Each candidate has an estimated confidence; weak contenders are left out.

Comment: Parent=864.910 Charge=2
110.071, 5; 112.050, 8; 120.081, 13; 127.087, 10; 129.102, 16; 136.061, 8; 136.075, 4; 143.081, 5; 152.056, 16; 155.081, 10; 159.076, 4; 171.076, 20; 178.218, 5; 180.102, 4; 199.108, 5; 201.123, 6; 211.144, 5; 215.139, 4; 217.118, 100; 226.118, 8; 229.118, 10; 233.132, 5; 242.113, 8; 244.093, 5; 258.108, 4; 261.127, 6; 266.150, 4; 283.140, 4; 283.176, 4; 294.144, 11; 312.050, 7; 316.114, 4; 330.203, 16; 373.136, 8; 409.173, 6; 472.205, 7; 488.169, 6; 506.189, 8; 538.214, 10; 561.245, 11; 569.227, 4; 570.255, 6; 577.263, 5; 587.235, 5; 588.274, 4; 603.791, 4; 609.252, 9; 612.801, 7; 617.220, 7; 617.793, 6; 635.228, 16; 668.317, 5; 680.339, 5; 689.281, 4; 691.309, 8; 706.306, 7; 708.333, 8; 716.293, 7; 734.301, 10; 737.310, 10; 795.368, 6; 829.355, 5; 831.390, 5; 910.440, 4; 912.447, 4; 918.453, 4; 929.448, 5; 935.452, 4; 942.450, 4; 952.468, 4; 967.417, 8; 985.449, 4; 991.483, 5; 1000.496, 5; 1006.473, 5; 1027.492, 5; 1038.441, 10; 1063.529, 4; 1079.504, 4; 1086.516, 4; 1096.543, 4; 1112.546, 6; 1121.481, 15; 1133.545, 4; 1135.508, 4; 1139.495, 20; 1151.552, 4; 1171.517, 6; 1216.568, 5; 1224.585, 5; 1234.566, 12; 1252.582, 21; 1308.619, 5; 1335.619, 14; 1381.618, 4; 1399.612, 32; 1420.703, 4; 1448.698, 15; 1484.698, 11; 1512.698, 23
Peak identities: 217.118 is y2 +PT, 330.203 is y3 +L, 229.118 is b2 +VE, 472.205 is b5 +DAG, 708.333 is b7 +VH, 795.368 is b8 +S, 967.417 is b10 +GD, 1038.441 is b11 +A, 1139.495 is b12 +T, 570.255 is b12^2, 1252.582 is b13 +L, 1399.612 is b14 +M[+15.9949], 1512.698 is b15 +L, 199.108 is y2-H2O, 1121.481 is b12-H2O, 561.245 is b12-H2O^2, 1234.566 is b13-H2O, 617.793 is b13-H2O^2, 1335.619 is b14-CH4SO, 1381.618 is b14-H2O, 691.309 is b14-H2O^2, 1448.698 is b15-CH4SO, 201.123 is a2, 680.339 is a7, 1224.585 is a13, 1484.698 is a15, 244.093 is internal DAG, 316.114 is internal EDA, 373.136 is internal EDAG, 110.071 is imm H
Top hit: VEDAGVHSGDATLM[+15.9949]LPT (near certain)
Modified residues: oxidation on M14
Molecular formula: C72H117N19O28S
Calculated mass: 1727.8036 Da
Matched intensity: 48%
Bond coverage: 10 of 16
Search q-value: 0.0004
Protein's organism: Homo sapiens
Order not shown by the fragments: V1-E2, D3-G5, V6-H7, G9-D10, P16-T17

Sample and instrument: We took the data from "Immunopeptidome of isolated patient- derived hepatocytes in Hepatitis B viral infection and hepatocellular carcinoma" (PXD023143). Material from Homo sapiens was analysed. Experimental condition: extract: HLA-I bound peptides (immunoprecipitation). Take into account that no protease digestion was applied to these peptides. Mass spectrometer Orbitrap Fusion Lumos, fragmentation HCD.